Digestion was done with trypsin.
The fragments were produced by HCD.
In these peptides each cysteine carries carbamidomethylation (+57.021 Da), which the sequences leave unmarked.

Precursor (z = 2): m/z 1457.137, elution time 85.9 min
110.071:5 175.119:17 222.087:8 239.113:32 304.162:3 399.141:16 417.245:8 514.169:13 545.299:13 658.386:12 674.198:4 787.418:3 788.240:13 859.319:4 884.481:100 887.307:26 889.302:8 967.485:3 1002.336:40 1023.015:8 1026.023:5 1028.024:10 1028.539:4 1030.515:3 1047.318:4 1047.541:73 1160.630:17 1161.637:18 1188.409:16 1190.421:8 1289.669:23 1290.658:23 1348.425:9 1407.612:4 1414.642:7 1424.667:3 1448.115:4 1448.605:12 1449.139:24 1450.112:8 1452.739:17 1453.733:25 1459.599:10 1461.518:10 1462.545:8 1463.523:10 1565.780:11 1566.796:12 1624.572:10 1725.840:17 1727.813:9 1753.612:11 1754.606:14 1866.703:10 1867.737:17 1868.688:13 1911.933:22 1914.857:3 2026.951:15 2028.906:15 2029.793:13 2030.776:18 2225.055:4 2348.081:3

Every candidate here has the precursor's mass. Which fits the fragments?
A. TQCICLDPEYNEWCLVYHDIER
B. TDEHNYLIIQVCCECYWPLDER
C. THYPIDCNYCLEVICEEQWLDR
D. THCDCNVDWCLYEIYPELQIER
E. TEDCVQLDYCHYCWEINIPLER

Select D (THCDCNVDWCLYEIYPELQIER). Matched fragment ions of the b and y series: 3 for A, 2 for B, 2 for C, 28 for D and 3 for E.

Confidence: 0.99
Annotated peaks: 110.071 is imm H, 175.119 is y1, 239.113 is b2, 304.162 is y2, 399.141 is b3, 417.245 is y3, 514.169 is b4, 545.299 is y4, 658.386 is y5, 674.198 is b5, 787.418 is y6, 788.240 is b6, 859.319 is a7, 884.481 is y7, 887.307 is b7, 1002.336 is b8, 1030.515 is y8-NH3, 1047.541 is y8, 1160.630 is y9, 1161.637 is y9 iso1, 1188.409 is b9, 1289.669 is y10, 1348.425 is b10, 1448.115 is prec-H2O++, 1448.605 is prec-NH3++, 1452.739 is y11, 1453.733 is y11 iso1, 1461.518 is b11, 1624.572 is b12, 1725.840 is y13, 1753.612 is b13, 1754.606 is b13 iso1, 1866.703 is b14, 1911.933 is y14, 2026.951 is y15, 2029.793 is b15